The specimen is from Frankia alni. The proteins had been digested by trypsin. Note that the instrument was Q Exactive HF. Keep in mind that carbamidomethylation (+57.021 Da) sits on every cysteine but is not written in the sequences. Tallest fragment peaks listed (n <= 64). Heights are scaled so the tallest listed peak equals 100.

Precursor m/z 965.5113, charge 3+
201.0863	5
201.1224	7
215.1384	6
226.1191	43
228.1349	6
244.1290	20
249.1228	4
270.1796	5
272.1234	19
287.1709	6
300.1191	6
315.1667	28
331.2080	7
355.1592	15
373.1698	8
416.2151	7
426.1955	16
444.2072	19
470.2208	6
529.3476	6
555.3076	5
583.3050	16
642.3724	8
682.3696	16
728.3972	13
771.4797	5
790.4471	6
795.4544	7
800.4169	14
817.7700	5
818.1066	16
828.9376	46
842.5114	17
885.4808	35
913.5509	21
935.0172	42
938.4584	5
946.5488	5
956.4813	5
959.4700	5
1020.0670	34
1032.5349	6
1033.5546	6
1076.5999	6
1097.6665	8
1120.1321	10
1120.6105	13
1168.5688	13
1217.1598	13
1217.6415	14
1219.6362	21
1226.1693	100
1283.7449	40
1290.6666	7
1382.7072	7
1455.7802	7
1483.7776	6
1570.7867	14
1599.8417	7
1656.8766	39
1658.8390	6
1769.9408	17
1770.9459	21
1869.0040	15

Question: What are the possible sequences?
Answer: ATAAEPDSLGIVIGGSGN[Deamidated]GEAIAANKVVGVR, firm

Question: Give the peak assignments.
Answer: 201.0863 = int AE; 201.1224 = int SL; 226.1191 = b3-18; 228.1349 = int IGG; 244.1290 = b3; 270.1796 = int GIV; 272.1234 = int AAE; 287.1709 = a4; 300.1191 = int PDS; 315.1667 = b4; 331.2080 = y3; 373.1698 = int TAAE; 416.2151 = a5; 426.1955 = b5-18; 444.2072 = b5; 470.2208 = int PDSLG; 529.3476 = y5; 583.3050 = int PDSLGI; 642.3724 = y13(2+); 728.3972 = y15(2+); 771.4797 = y7; 800.4169 = y17(2+); 828.9376 = y18(2+); 842.5114 = y8; 885.4808 = y19(2+); 913.5509 = y9; 935.0172 = y20(2+); 1020.0670 = y22(2+); 1076.5999 = y23(2+); 1097.6665 = y11; 1120.1321 = y24(2+); 1217.1598 = y26-18(2+); 1217.6415 = y26-17(2+); 1226.1693 = y26(2+); 1283.7449 = y13; 1290.6666 = y27(2+); 1455.7802 = y15; 1599.8417 = y17; 1656.8766 = y18; 1769.9408 = y19; 1770.9459 = y19 13C; 1869.0040 = y20

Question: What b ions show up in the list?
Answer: b3, b4 and b5.

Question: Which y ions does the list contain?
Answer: y3, y5, y7, y8, y9, y11, y13, y15, y17, y18, y19, y20, y22, y23, y24, y26 and y27.